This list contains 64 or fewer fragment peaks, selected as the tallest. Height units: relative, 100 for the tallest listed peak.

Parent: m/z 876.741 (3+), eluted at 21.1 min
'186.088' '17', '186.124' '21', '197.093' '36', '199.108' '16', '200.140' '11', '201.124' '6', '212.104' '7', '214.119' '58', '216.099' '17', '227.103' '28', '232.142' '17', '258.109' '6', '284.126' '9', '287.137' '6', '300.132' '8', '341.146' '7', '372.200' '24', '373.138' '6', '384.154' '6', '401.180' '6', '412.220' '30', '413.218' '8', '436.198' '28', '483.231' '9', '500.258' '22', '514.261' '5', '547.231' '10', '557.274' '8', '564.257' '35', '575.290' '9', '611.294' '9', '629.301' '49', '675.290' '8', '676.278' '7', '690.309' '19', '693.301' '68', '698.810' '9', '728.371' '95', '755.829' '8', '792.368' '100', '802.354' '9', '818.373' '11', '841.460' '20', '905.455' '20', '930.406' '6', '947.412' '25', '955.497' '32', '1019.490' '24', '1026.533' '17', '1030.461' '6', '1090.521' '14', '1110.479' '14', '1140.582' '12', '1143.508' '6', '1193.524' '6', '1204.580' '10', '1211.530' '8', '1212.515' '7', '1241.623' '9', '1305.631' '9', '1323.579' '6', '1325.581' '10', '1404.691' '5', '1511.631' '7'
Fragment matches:
int. NA	186.09
a2	186.12
b2-17	197.09
int. PE-28	199.11
int. NP	212.10
b2	214.12
int. TN	216.10
int. PE	227.10
y2	232.14
int. QE	258.11
int. PEG	284.13
int. TNA	287.14
int. NAN	300.13
int. NPE	341.15
y4-64	372.20
int. DQE	373.14
int. TNAN	401.18
int. PEGK	412.22
int. NANI	413.22
y4	436.20
y5-64	500.26
y5-17	547.23
y5	564.26
y6-64	629.30
y6-18	675.29
y6-17	676.28
int. PEGKYD	690.31
y6	693.30
y7-64	728.37
y7	792.37
y8-64	841.46
y8	905.46
y9-64	955.50
y9	1019.49
y10-64	1026.53
y10	1090.52
y11-64	1140.58
b10-17	1143.51
y11	1204.58
y12-64	1241.62
y12	1305.63
b11	1323.58
y13-64	1404.69
Call: VNPEGKYDQEYTNANIVEQGM(ox)GR
Confidence: confident
Runners-up: n/a
Modifications: oxidation on M21
Molecular formula: C110H170N32O41S
Calculated monoisotopic mass: 2627.1922 Da
Bond coverage: 11 of 22
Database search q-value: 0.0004
Organism: Nitrospira moscoviensis
Neutral mass: 2627.201 Da

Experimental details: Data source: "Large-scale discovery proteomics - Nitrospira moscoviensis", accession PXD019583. Taxonomy: Nitrospira moscoviensis. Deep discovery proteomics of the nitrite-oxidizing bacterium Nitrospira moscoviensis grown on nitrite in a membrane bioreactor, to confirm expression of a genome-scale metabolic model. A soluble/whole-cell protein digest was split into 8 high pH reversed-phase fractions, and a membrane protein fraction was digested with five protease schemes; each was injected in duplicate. Sample details: strain: M-1; genome: NZ_CP011801.1; material: cells; medium: NOB mineral salts medium with nitrite; setting: membrane bioreactor, steady state; extract: membrane protein fraction (DDM solubilised). The enzyme used for digestion was trypsin. Instrument used: Q Exactive.